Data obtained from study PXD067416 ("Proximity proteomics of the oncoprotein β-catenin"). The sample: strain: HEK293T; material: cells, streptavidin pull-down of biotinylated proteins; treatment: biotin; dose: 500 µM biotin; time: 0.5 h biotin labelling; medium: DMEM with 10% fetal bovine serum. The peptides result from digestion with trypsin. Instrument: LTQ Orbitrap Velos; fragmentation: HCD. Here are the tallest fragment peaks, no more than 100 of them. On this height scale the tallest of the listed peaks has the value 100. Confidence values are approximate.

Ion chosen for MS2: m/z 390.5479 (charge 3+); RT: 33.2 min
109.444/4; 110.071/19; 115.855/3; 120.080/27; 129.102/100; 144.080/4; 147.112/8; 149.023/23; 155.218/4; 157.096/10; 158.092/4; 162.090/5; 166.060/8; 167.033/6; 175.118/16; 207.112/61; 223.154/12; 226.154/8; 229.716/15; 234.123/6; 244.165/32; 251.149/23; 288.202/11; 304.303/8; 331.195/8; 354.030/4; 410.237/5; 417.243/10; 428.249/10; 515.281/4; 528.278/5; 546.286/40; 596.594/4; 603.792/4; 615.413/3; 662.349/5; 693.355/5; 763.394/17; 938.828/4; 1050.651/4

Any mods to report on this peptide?
Nope.

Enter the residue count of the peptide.
11 residues long.

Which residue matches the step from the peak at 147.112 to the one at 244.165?
The peaks are 97.053 apart, matching proline (P) with residue mass 97.053.

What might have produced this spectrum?
GVLHTFSPSPK, probability 0.99

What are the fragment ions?
mz,ion
110.071,immonium H
120.080,immonium F
129.102,a2
147.112,y1
157.096,b2
223.154,int LH-CO
226.154,y2-H2O
244.165,y2
251.149,int LH
331.195,y3
410.237,y4-H2O
428.249,y4
515.281,y5
662.349,y6
763.394,y7

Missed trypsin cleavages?
None were missed.

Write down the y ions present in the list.
y1, y2, y3, y4, y5, y6 and y7.

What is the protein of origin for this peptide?
Transcriptional repressor p66-alpha (GATAD2A, Q86YP4), residues 540 to 550.

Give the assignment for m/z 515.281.
m/z 515.281: y5, the last 5 residues (SPSPK), charge 1+.